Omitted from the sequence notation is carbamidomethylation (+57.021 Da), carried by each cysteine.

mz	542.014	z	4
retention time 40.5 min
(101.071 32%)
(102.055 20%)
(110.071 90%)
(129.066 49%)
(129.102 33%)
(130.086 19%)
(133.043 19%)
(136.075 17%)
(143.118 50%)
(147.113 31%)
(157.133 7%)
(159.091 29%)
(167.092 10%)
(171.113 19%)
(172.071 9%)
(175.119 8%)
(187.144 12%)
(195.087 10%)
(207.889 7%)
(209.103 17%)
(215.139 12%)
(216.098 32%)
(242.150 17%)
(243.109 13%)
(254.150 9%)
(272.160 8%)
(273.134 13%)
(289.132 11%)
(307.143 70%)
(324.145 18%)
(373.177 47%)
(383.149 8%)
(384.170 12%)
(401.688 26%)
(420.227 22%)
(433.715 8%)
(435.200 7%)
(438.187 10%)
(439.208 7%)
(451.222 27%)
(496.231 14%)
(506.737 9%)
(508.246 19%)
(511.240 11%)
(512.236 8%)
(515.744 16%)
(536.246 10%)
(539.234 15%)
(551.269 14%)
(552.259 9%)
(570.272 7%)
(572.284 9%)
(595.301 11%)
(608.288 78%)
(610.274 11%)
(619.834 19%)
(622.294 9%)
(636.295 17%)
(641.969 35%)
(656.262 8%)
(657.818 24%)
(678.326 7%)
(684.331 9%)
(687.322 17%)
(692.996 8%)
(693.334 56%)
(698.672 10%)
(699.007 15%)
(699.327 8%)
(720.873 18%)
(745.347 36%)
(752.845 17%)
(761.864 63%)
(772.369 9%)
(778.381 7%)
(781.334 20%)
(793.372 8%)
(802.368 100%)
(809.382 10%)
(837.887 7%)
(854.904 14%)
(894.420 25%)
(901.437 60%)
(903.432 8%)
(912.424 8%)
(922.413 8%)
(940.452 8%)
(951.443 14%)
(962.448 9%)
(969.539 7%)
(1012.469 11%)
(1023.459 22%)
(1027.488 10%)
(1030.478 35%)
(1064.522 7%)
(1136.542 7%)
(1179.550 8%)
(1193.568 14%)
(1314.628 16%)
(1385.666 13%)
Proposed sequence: AGLTNWHAGNIEVGHGMICK
Assignment confidence: firm, 99%
Modifications: only the fixed ones
Theoretical neutral mass: 2164.0306 Da
Intensity explained: 75%
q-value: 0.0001
Protein match: Histone-lysine N-methyltransferase SMYD1 (SMYD1, Q8NB12)
Protein positions: 399-418
Organism: Homo sapiens
Neutral mass: 2164.027 Da
Order not shown by the fragments: T4-N5, G9-N10
Peak labels:
| m/z | ion |
|---|---|
| 147.113 | y1 +K |
| 307.143 | y2 +C |
| 420.227 | y3 +I |
| 551.269 | y4 +M |
| 608.288 | y5 +G |
| 745.347 | y6 +H |
| 373.177 | y6++ |
| 802.368 | y7 +G |
| 401.688 | y7++ |
| 901.437 | y8 +V |
| 451.222 | y8++ |
| 1030.478 | y9 +E |
| 515.744 | y9++ |
| 572.284 | y10++ +I |
| 1314.628 | y12 +GN |
| 657.818 | y12++ |
| 1385.666 | y13 +A |
| 693.334 | y13++ |
| 761.864 | y14++ +H |
| 508.246 | y14+++ |
| 854.904 | y15++ +W |
| 570.272 | y15+++ |
| 962.448 | y17++ +TN |
| 641.969 | y17+++ |
| 698.672 | y19+++ +GL |
| 129.066 | b2 +AG |
| 242.150 | b3 +L |
| 129.102 | y1-H2O |
| 130.086 | y1-NH3 |
| 289.132 | y2-H2O |
| 1012.469 | y9-H2O |
| 506.737 | y9-H2O++ |
| 684.331 | y13-H2O++ |
| 101.071 | a2 |
| 143.118 | GL-CO internal |
| 167.092 | GH-CO internal |
| 171.113 | GL internal |
| 172.071 | GN internal |
| 187.144 | LT-CO internal |
| 195.087 | GH internal |
| 209.103 | HA internal |
| 215.139 | LT internal |
| 216.098 | TN internal |
| 243.109 | AGN internal |
| 254.150 | GLT-H2O internal |
| 272.160 | GLT internal |
| 324.145 | WH internal |
| 383.149 | GHGM internal |
| 438.187 | NWH internal |
| 439.208 | HGMI internal |
| 539.234 | TNWH internal |
| 102.055 | imm(E) |
| 110.071 | imm(H) |
| 133.043 | imm(C(cam)) |
| 159.091 | imm(W) |
| 699.007 | y19+++ iso1 |

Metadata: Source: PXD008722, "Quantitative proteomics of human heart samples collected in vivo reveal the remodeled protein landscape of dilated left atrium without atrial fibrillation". This sample is of Homo sapiens origin. Recorded for this sample: material: right atrium biopsy; clinical group: mitral valve regurgitation; fraction: 4. Digestion protease: trypsin. Instrument = Q Exactive; fragmentation = HCD.